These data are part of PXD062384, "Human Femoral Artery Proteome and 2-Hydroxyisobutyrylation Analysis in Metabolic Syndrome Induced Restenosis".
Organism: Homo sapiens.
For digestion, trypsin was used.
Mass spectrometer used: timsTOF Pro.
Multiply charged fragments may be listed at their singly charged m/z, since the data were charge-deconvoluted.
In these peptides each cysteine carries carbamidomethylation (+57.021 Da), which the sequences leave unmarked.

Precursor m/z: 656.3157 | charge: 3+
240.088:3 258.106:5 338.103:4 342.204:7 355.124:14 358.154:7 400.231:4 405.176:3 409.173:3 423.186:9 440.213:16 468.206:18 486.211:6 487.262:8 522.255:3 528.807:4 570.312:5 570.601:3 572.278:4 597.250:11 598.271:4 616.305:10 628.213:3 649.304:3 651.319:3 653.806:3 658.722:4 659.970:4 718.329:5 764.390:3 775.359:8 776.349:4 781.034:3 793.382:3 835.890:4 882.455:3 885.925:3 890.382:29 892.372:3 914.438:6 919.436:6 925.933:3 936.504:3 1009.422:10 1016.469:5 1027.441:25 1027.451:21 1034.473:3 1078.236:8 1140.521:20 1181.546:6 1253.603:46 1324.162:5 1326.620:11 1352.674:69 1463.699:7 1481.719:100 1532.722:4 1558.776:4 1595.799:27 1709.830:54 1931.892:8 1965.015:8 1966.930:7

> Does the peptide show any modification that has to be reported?
Yes. Modification list: deamidation on N10.

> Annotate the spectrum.
400.231 (y4+), 487.262 (y5+), 718.329 (y7+), 775.359 (y8+), 890.382 (y9+), 1027.441 (y10+), 1140.521 (y11+), 1253.603 (y12+), 1352.674 (y13+), 1481.719 (y14+), 1709.830 (y16+), 919.436 (y17++), 258.106 (b2+), 1009.422 (y10-H2O+), 1463.699 (y14-H2O+), 355.124 (b3-H2O+), 468.206 (b4-H2O+), 597.250 (b5-H2O+), 616.305 (b11-H2O++), 1966.930 (precursor+), 342.204 (internal LEV)

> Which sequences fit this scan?
1. EQDLEVILHN[Deamidated]GACSPGAR | 0.99

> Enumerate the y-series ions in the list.
y4, y5, y7, y8, y9, y10, y11, y12, y13, y14, y16 and y17.

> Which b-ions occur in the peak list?
b2.